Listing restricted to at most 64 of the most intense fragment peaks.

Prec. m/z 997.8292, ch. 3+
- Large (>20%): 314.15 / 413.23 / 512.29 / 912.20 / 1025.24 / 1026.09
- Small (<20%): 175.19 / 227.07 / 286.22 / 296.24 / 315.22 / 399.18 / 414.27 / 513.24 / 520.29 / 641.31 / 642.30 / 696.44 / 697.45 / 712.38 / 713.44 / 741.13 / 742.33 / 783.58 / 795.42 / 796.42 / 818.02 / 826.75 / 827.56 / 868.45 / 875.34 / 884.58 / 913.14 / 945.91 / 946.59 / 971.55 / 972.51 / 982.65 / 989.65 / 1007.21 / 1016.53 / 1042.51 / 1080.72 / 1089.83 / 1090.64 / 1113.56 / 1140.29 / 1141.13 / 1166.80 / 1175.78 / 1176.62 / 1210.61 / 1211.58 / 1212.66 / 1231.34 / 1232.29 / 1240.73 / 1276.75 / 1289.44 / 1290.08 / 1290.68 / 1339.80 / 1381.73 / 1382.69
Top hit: [+43.0058]-ATVVVEATEPEPSGSIGNPAASTSPSLSHR
How sure: 75%
Other contenders: none
What each peak is: y21^2 (1025.24); y19^2 (912.20); y4 (512.29); y12 (1210.61); y23^2 (1140.29); y24^2 (1175.78); b26^2 (1240.73); y6 (696.44); y12+i (1211.58); y9 (971.55); y22^2 (1089.83); y22-18^2 (1080.72); y26^2 (1290.08); y14 (1381.73); y8 (884.58); y3 (399.18); y10 (1042.51); b3 (315.22); y9+i (972.51); y1 (175.19); b7 (713.44); y11 (1113.56); y6+i (697.45)

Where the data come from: The sample was prepared from Mus musculus. enzyme=trypsin. Instrument: Orbitrap Fusion ETD (fragmentation by HCD). Fragment masses are of low resolution, good to about 0.5 m/z.